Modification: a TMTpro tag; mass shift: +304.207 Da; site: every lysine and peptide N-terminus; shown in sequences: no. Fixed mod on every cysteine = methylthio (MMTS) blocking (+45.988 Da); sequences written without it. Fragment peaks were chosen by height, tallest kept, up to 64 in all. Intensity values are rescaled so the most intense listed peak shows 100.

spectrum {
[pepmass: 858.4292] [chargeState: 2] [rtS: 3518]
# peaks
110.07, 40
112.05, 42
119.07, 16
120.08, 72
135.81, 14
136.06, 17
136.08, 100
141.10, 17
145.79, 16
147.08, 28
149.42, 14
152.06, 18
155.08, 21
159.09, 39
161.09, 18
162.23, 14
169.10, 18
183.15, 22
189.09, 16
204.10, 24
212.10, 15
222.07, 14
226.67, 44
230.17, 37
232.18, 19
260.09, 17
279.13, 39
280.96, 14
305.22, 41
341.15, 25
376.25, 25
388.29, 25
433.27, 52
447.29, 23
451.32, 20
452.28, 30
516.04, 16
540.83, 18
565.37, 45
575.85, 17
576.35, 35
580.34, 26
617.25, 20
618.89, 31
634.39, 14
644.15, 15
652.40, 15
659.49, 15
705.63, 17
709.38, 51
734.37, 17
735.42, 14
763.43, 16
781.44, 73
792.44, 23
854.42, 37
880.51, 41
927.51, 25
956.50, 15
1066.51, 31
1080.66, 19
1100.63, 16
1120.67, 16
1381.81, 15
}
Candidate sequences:
  QFEQNDLSFVGQ [almost certain, 98%]
Modifications: only the fixed ones
Precursor mass error: -2.8 ppm
Explained intensity: 19%
Cleavages seen: 6 of 11
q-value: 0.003
Protein match: CTP synthase 2 (CTPS2, Q9NRF8)
Species: Homo sapiens
Peptide ends: one end was not made by the enzyme
Ions assigned: 120.08 Imm-F, 433.27 b1, 709.38 b3, 305.22 intact tag, 1066.51 b6, 147.08 y1, 580.34 b2, 204.10 y2

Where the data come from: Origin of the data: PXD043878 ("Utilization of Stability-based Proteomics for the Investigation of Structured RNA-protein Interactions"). The material is from Homo sapiens. Recorded for this sample: strain: LNCaP; material: nuclear lysate. The proteins were cleaved with trypsin. Mass spectrometer Orbitrap Exploris 480, fragmentation HCD.